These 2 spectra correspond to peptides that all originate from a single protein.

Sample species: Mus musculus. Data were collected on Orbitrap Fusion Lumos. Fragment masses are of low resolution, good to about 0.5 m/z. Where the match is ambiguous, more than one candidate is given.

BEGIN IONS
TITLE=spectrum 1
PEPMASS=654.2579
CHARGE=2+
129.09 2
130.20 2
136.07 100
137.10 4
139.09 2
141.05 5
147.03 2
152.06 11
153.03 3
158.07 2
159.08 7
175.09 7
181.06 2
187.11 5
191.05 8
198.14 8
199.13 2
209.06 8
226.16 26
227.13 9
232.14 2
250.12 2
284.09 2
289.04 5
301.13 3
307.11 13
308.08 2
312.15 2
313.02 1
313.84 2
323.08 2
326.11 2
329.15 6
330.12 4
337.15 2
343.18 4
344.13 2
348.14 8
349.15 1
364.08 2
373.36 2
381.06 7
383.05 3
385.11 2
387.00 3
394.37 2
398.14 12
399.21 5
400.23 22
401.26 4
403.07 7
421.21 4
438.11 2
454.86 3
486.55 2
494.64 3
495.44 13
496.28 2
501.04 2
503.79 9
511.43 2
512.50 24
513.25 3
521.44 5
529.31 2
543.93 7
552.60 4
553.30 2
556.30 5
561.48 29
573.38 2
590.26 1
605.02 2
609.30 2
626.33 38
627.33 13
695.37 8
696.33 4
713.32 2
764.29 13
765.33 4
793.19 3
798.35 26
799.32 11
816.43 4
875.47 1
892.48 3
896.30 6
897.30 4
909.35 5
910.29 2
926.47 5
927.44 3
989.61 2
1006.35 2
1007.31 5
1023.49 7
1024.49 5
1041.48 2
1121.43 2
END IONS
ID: GEPQCS(ph)PEGPAR - confident
Fragment matches: a2 at 159.08, y1 at 175.09, b2 at 187.11, b3 at 284.09, y3-17 at 326.11, y3 at 343.18, y4 at 400.23, y4 isotope at 401.26, y9-18^2 at 503.79, y10-98^2 or y9^2 at 512.50, y5 at 529.31, y10^2 at 561.48, y6-17 at 609.30, y6 at 626.33, y6 isotope at 627.33, y7-98 at 695.37, y7-98 isotope at 696.33, y7 at 793.19, y8-98 at 798.35, y8-98 isotope at 799.32, y8 at 896.30, y8 isotope at 897.30, y9-98 at 926.47, y9-98 isotope at 927.44, y9-18 at 1006.35, y9-17 at 1007.31, y10-98 at 1023.49, y10 at 1121.43

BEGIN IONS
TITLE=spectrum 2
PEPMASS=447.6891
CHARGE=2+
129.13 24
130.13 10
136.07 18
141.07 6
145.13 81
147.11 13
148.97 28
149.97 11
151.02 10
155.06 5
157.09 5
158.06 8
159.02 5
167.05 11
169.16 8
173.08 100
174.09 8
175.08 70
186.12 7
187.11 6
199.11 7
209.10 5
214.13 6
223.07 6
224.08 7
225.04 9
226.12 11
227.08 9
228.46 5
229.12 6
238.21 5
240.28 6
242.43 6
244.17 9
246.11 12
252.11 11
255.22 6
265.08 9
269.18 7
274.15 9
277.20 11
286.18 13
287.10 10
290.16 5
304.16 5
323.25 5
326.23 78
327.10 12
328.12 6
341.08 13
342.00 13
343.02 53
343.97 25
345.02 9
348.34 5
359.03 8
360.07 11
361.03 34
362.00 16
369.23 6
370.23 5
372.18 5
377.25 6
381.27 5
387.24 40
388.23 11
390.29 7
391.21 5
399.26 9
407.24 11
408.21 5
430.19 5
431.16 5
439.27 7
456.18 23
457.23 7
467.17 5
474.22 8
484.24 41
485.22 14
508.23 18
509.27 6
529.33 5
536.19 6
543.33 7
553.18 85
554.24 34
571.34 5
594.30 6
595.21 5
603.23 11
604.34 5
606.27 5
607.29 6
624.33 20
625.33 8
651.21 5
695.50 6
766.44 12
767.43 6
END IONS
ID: TAAPS(ph)PDR - confident
Fragment matches: a2 at 145.13, b2-18 at 155.06, y1-18 at 157.09, y1-17 at 158.06, b2 at 173.08, y1 at 175.08, b3-18 at 226.12, b3 at 244.17, y2 at 290.16, b4-18 at 323.25, y5^2 at 326.23, y3-18 at 369.23, y3 at 387.24, y3 isotope at 388.23, y4-98 at 456.18, y4-98 isotope at 457.23, b5 at 508.23, b5 isotope at 509.27, y4-18 at 536.19, y5-98 at 553.18, y4 at 554.24, y6-98 at 624.33, y6-98 isotope at 625.33, y5 at 651.21

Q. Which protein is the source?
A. Potassium/sodium hyperpolarization-activated cyclic nucleotide-gated channel 2 (Hcn2, O88703).

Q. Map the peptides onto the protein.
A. GEPQCSPEGPAR (85-96), TAAPSPDR (830-837).

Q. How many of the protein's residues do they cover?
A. That is 20 of 863 residues, so 2%.